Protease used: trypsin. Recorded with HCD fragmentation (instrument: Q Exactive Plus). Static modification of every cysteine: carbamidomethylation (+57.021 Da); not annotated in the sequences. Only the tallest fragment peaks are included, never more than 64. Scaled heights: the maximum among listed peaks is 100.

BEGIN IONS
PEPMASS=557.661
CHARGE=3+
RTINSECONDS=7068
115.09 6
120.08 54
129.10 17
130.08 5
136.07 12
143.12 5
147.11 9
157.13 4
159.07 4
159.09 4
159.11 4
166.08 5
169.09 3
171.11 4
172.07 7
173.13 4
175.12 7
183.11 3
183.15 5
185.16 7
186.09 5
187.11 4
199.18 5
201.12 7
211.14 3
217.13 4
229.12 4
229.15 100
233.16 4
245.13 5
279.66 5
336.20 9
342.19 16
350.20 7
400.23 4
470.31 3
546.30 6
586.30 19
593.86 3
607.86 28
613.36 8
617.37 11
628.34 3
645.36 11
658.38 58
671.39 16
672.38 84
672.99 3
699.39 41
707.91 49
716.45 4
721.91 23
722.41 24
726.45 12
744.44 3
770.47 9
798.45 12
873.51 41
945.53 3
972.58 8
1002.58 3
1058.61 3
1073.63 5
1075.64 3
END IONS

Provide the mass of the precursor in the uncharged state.
First m/z − 1.00728, then × 3: 1669.961 Da.

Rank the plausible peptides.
{"ANRPFLVFIREVPL": 0.99}

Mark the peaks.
{"120.08": "imm F", "186.09": "b2", "201.12": "internal-EV-CO", "211.14": "y2-H2O", "217.13": "internal-PF-CO", "229.12": "internal-EV", "229.15": "y2", "245.13": "internal-PF", "342.19": "b3", "350.20": "b6++", "546.30": "internal-FIRE", "586.30": "b5", "607.86": "b10++", "613.36": "y5", "671.39": "a6", "672.38": "b11++", "699.39": "b6", "721.91": "b12++", "722.41": "b12++ iso1", "726.45": "y6", "770.47": "a7", "798.45": "b7", "873.51": "y7", "945.53": "b8", "972.58": "y8", "1058.61": "b9"}

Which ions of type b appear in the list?
b2, b3, b5, b6, b7, b8, b9, b10, b11 and b12.

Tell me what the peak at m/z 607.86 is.
At m/z 607.86: b10++, corresponding to the first 10 residues (ANRPFLVFIR), charge 2+.

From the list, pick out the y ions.
y2, y5, y6, y7 and y8.